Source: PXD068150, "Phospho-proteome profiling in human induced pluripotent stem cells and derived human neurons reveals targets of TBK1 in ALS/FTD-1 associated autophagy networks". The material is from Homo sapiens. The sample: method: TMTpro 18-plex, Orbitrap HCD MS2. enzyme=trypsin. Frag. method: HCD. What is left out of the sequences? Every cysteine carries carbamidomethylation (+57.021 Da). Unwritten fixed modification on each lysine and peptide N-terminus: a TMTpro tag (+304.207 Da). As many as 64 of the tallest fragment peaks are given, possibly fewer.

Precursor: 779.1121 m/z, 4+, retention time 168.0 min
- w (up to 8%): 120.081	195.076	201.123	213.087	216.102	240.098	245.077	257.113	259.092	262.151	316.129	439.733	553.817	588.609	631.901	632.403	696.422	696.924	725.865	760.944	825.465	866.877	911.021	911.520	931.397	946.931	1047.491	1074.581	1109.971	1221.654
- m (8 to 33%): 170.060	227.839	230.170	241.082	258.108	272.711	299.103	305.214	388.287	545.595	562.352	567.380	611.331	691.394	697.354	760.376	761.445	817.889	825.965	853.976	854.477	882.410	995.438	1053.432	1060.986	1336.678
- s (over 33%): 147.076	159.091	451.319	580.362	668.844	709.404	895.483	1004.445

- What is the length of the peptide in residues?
  Peptide length = 20 residues.

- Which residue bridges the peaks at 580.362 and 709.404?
  For a gap of 129.042, the match is glutamate (E), with residue mass 129.043.

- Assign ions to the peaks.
  y1 +K at 451.32; y2 +E at 580.36; y3 +E at 709.40; y4 +W at 895.48; b6++ at 553.82; b7 +D at 1221.65; b7++ at 611.33; b8 +D at 1336.68; b8++ at 668.84; b9++ +G at 697.35; b10++ +G at 725.87; b12++ +S(ph)D at 866.88; b13++ +E at 931.40; b15++ +ED at 1053.43; b16++ +I at 1109.97; y2-H2O at 562.35; y3-H2O at 691.39; y4-NH3++ at 439.73; b11-H3PO4++ at 760.38; b12-H3PO4++ at 817.89; b13-H3PO4++ at 882.41; b14-H3PO4++ at 946.93; b15-H3PO4++ at 1004.45; b16-H3PO4++ at 1060.99; int. EE-H2O at 241.08; int. DE at 245.08; int. EE at 259.09; int. WE at 316.13; F immonium at 120.08; W immonium at 159.09; cleaved tag at 305.21

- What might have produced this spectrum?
  ERIQQFDDGGS(ph)DEEDIWEEK (very strong)

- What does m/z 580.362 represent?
  m/z 580.362, ion y2, the last 2 residues (EK), charge 1+.

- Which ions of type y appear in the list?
  y1, y2, y3 and y4.

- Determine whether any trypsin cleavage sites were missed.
  Total missed: 1 (after R2).